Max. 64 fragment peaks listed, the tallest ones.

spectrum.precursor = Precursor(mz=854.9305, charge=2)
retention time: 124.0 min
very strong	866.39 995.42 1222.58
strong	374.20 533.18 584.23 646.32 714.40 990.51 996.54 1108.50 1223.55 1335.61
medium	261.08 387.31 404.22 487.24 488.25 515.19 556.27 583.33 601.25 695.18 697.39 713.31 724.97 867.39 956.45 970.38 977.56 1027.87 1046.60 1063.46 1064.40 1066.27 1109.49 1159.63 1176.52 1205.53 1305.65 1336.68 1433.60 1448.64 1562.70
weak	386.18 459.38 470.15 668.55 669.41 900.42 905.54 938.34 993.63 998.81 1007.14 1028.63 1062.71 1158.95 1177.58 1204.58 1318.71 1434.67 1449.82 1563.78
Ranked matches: {"MEIINLEGYIEQEK": 0.99}
Elemental formula: C75H121N17O26S
Precursor error: +4.4 ppm
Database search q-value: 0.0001
From protein: Lon protease (lon, A0A161PEK6)
Protein positions: 484-497
Residues the ladder does not order: M1-E2
Peaks accounted for: 404.22 is y3, 533.18 is y4, 646.32 is y5, 866.39 is y7, 995.42 is y8, 1108.50 is y9, 1222.58 is y10, 1335.61 is y11, 1448.64 is y12, 724.97 is y12++, 261.08 is b2, 374.20 is b3, 487.24 is b4, 601.25 is b5, 714.40 is b6, 900.42 is b8, 1063.46 is b9, 1176.52 is b10, 1305.65 is b11, 1433.60 is b12, 1562.70 is b13, 386.18 is y3-H2O, 515.19 is y4-H2O, 977.56 is y8-H2O, 1204.58 is y10-H2O, 1205.53 is y10-NH3, 1318.71 is y11-NH3, 470.15 is b4-NH3, 583.33 is b5-H2O, 584.23 is b5-NH3, 697.39 is b6-NH3, 1159.63 is b10-NH3, 867.39 is y7 13C, 996.54 is y8 13C, 1064.40 is b9 13C, 1109.49 is y9 13C, 1177.58 is b10 13C, 1223.55 is y10 13C, 1336.68 is y11 13C, 1434.67 is b12 13C, 1449.82 is y12 13C, 1563.78 is b13 13C

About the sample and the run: The study tests whether the histone-fold protein Bd0055 is an abundant chromatin component in the predatory bacterium Bdellovibrio bacteriovorus. Label-free proteomics was done on whole cell extracts of attack-phase cells and on sucrose-gradient fractions (soluble top fraction versus nucleoid fraction) to measure protein abundance and nucleoid enrichment. This deposit holds whole cell extract runs and top-fraction runs, each in duplicate. Conditions of this sample: organism: Bdellovibrio bacteriovorus; material: cells; extract: sucrose gradient top fraction (soluble cytosolic proteins); method: LTQ Orbitrap Velos, CID, 120 min stepped gradient. Protein digestion was performed with trypsin. Ion dissociation was performed by CID. Fragment m/z values are accurate only to about 0.5.